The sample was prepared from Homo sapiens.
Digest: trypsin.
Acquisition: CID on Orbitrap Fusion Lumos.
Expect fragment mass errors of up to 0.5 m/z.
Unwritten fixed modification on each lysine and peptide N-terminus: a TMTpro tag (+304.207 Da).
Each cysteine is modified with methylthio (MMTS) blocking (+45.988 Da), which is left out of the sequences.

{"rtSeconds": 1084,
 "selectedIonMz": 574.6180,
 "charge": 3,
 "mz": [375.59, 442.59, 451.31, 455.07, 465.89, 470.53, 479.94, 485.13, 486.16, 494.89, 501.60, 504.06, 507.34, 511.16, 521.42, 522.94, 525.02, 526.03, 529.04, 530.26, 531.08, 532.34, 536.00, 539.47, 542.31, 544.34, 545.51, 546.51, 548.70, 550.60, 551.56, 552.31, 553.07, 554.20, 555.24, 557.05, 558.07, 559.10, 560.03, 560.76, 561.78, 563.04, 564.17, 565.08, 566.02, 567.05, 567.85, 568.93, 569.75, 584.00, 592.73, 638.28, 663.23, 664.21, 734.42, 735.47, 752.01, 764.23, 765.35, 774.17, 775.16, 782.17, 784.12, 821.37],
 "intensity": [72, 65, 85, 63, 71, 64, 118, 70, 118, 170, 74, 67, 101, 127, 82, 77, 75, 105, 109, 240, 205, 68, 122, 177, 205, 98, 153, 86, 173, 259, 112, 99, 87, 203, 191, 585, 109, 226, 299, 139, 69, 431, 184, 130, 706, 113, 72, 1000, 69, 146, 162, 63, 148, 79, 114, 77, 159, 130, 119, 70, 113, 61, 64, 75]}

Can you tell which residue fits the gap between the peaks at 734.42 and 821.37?
The gap amounts to 86.95; the matching residue is serine (S) at residue mass 87.03.

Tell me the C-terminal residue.
Arginine, written R.

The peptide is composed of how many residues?
The peptide has 13 residues.

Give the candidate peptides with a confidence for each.
QATESHTSQGTDR (prob. 95%)

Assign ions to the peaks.
* 568.93 = prec-H2O^3
* 530.26 = b(7)^2
* 494.89 = y(9)^2
* 663.23 = y(6)
* 764.23 = y(7)
* 479.94 = b(6)^2
* 734.42 = b(4)
* 451.31 = y(8)^2
* 664.21 = y(6) iso1
* 821.37 = b(5)

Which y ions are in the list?
y6, y7, y8 and y9.

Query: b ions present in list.
b4, b5, b6 and b7.